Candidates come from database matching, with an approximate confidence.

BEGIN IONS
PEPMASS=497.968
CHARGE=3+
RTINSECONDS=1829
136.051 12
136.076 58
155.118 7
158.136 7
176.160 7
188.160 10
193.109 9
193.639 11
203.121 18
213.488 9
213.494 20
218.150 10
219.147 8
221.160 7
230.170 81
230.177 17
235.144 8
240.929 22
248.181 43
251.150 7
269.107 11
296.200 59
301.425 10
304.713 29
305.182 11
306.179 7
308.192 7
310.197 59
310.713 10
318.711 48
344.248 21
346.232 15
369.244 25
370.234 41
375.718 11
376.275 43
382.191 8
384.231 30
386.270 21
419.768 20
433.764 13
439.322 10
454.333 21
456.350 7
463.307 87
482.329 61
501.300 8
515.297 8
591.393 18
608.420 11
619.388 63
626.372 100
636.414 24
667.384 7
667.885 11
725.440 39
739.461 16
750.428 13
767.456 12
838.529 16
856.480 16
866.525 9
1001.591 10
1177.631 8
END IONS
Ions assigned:
* 136.08 = Imm-Y
* 193.64 = b1^2+
* 230.17 = cleaved tag
* 251.15 = internal IH
* 269.11 = internal HM
* 310.20 = b3-17^2+
* 318.71 = b3^2+
* 375.72 = b4-17^2+
* 376.28 = y1
* 382.19 = internal IHM
* 384.23 = b4^2+
* 386.27 = b1
* 433.76 = b5^2+
* 463.31 = y2
* 482.33 = b2-17
* 515.30 = b6^2+
* 608.42 = a3
* 619.39 = b3-17
* 626.37 = y3
* 636.41 = b3
* 725.44 = y4
* 739.46 = a4
* 750.43 = b4-17
* 767.46 = b4
* 838.53 = a5
* 856.48 = y5
* 866.53 = b5
Rank 1: [+229.1629]-RIHMVYSK[+229.1629] (confidence 99%)
Molecular formula: C62[13C]8H116N16[15N]2O15S | Calculated monoisotopic mass: 1490.8797 Da | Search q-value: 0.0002 | Organism: Mus musculus | Observed mass: 1490.882 Da | Order taken from the database: I2-H3

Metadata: The origin of the sample is Mus musculus. Sample details: run type: fraction series; material: hippocampus; time: 12 months of age; extract: RIPA-insoluble fraction (8 M urea, 2% SDS); tmt mix: wild type and N40K transgenic; fraction: 28. Digested with trypsin. The measurements used Q Exactive HF as the mass spectrometer and HCD for fragmentation.